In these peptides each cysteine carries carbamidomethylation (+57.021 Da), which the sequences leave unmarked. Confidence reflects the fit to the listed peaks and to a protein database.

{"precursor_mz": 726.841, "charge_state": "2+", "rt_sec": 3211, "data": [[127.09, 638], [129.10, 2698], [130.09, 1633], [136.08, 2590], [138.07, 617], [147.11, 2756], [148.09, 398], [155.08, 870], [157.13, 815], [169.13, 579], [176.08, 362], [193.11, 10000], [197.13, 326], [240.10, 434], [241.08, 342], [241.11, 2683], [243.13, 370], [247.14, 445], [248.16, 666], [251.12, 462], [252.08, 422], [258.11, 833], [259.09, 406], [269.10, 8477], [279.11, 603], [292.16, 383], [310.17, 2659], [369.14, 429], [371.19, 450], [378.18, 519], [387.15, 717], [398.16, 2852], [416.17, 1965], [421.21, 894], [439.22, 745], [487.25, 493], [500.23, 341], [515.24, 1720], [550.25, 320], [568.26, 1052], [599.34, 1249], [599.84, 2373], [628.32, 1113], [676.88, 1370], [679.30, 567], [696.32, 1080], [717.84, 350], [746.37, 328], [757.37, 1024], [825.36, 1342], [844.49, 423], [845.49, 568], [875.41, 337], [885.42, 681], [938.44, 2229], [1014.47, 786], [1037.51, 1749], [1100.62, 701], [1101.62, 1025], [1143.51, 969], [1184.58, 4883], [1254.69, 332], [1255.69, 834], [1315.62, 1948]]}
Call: HMFVLEQEEYK
Confidence: 99%
Modifications: none
Elemental formula: C66H97N15O20S
Intensity explained: 70%
Bond coverage: 10 of 10
Precursor neutral mass: 1451.667 Da
Residues whose order the peaks leave open: none
Fragment matches: 129.10: y1-H2O; 130.09: y1-NH3; 136.08: Y immonium; 147.11: y1; 240.10: internal-EQ-H2O; 241.08: internal-EE-H2O; 241.11: a2; 243.13: internal-LE; 247.14: internal-FV; 251.12: internal-MF-CO; 258.11: internal-EQ; 259.09: internal-EE; 269.10: b2; 279.11: internal-MF; 292.16: y2-H2O; 310.17: y2; 369.14: internal-EQE-H2O; 371.19: internal-LEQ; 378.18: internal-MFV; 387.15: internal-EQE; 398.16: b3-H2O; 416.17: b3; 421.21: y3-H2O; 439.22: y3; 487.25: a4; 500.23: internal-LEQE; 515.24: b4; 550.25: y4-H2O; 568.26: y4; 628.32: b5; 679.30: y5-NH3; 696.32: y5; 717.84: prec-H2O 2+; 757.37: b6; 825.36: y6; 885.42: b7; 938.44: y7; 1014.47: b8; 1037.51: y8; 1143.51: b9; 1184.58: y9; 1315.62: y10

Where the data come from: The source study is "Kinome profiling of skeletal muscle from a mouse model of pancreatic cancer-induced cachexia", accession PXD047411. Taxonomy: Mus musculus. Sample conditions: strain: C57BL/6J; material: quadriceps muscle; extract: multiplexed kinase inhibitor bead enrichment. The proteins had been digested by trypsin. Tandem mass spectra were obtained on Q Exactive HF by means of HCD fragmentation.